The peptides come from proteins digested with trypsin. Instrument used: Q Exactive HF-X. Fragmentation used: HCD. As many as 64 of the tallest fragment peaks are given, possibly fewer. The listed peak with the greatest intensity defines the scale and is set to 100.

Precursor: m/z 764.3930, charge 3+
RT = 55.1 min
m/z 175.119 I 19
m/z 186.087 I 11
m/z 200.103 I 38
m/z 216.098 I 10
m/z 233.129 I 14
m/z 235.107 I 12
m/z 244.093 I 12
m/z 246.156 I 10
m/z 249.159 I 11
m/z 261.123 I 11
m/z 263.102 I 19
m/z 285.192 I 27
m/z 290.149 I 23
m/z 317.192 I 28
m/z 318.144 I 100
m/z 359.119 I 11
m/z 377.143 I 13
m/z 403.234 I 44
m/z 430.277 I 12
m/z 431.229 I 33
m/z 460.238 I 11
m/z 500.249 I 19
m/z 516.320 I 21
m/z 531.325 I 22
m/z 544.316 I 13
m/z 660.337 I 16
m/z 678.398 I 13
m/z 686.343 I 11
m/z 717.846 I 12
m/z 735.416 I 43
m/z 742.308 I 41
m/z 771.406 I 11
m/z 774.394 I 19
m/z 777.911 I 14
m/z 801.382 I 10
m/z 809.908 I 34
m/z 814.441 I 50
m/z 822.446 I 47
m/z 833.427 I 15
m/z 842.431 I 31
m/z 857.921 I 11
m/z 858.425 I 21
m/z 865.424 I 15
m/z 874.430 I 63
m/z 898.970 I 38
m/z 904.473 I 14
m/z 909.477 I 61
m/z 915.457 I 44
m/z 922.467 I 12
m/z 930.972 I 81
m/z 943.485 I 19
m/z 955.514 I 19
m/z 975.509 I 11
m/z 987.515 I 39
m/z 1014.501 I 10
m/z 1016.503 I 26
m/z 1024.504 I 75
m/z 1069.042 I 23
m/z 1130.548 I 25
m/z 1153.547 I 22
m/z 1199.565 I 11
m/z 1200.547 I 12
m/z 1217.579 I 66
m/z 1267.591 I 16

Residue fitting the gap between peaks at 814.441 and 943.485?
With a residue mass of 129.043, glutamate (E) matches the gap of 129.044.

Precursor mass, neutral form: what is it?
Result 2290.157 Da; calc: (m/z − 1.00728) × 3.

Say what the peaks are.
a3 (290.149) | b3 (318.144) | a4 (403.234) | b4 (431.229) | y4 (460.238) | a5 (516.320) | b5 (544.316) | y11++ (660.337) | y12++ (717.846) | y13++ (774.394) | y14-CH4SO++ (777.911) | y14++ (809.908) | y7 (814.441) | y15-CH4SO++ (842.431) | y15-H2O++ (865.424) | y15++ (874.430) | y16-CH4SO++ (898.970) | y16-NH3++ (922.467) | y16++ (930.972) | y8 (943.485) | y17-CH4SO++ (955.514) | y17++ (987.515) | y18++ (1069.042)

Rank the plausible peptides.
GPYLLEALDTM[Oxidation]KEPTRPTDK
Estimated confidence: very high

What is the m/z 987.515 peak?
Assignment for m/z 987.515: y17++, i.e. the last 17 residues (LLEALDTMKEPTRPTDK), charge 2+.